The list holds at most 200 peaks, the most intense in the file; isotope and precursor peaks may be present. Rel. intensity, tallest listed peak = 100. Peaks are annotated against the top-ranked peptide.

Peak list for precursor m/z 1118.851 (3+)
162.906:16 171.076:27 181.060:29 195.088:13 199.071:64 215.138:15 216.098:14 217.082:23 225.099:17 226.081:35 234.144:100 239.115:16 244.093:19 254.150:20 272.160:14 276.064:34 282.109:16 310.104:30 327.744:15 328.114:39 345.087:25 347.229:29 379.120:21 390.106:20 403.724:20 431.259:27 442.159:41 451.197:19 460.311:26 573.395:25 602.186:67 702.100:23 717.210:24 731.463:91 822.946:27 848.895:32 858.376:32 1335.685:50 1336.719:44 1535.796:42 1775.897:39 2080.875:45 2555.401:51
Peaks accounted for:
199.071,b2-18
215.138,int. LT
216.098,int. GGT
217.082,b2
225.099,int. HS
226.081,int. EN-18
234.144,y2
239.115,int. TH
244.093,int. EN
254.150,int. GTL-18
272.160,int. GTL
276.064,int. C(+57.02)D
328.114,b3-18
347.229,y3
390.106,int. NC(+57.02)D
442.159,b4-18
460.311,y4
573.395,y5
602.186,b5-18
717.210,b6-18
731.463,y7
1335.685,y15
1535.796,y17
Call: ESENC(+57.02)DC(+57.02)LQGFQLTHSLGGGTGSGMGTLLISK
Match probability: 0.90
Competing matches: none in contention
PTMs: carbamidomethylation on C5 and carbamidomethylation on C7; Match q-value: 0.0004; Precursor neutral mass: 3353.531 Da; Order not fixed by the main ion series: E1-S2, E3-H15, S16-L17, G18-M25, G26-T27, S31-K32

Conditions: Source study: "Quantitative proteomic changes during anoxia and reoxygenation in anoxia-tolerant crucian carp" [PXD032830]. The sample: organism: Carassius carassius. The protease used was trypsin. Recorded on Q Exactive.